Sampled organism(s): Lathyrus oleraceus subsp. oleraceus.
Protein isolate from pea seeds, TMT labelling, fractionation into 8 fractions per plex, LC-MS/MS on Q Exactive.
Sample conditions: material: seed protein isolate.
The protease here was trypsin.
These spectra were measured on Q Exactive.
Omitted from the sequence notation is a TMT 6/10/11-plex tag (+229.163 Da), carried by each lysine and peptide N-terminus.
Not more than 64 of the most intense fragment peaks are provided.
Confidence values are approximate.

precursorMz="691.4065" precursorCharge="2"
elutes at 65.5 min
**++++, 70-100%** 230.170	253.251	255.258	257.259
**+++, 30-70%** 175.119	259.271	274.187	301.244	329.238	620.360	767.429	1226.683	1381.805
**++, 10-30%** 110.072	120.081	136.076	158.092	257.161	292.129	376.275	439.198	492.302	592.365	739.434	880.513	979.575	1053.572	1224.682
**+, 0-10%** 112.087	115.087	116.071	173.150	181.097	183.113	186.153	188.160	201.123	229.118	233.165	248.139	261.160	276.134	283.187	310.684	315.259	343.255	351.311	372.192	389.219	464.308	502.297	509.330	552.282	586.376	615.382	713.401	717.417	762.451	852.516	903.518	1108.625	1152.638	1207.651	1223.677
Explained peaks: y1 +R 175.119, y2 +V 274.187, y4 +VE 502.297, y5 +I 615.382, y6 +F 762.451, y8 +YQ 1053.572, b1 +V 329.238, b2 +Y 492.302, b3 +Q 620.360, b4 +F 767.429, b5 +I 880.513, b6 +V 979.575, b7 +E 1108.625, y1-NH3 158.092, y2-NH3 257.161, a1 301.244, a2 464.308, a3 592.365, a4 739.434, a5 852.516, precursor 1381.805, internal VE-CO 201.123, internal VE 229.118, internal FI-CO 233.165, internal QF-CO 248.139, internal FI 261.160, internal QF 276.134, internal YQ 292.129, internal QFI 389.219, internal YQF 439.198, internal YQFI 552.282, immonium R-NH3 112.087, immonium F 120.081, immonium Y 136.076, intact tag 230.170
Best candidate: VYQFIVEVR
Confidence: 0.99
Mods: only the fixed ones
Molecular formula: C63[13C]4H105N14[15N]O16
Theoretical neutral mass: 1380.7968 Da
Precursor mass error: +1.2 ppm
Intensity explained: 61%
Species: Pisum sativum
Measured neutral mass: 1380.798 Da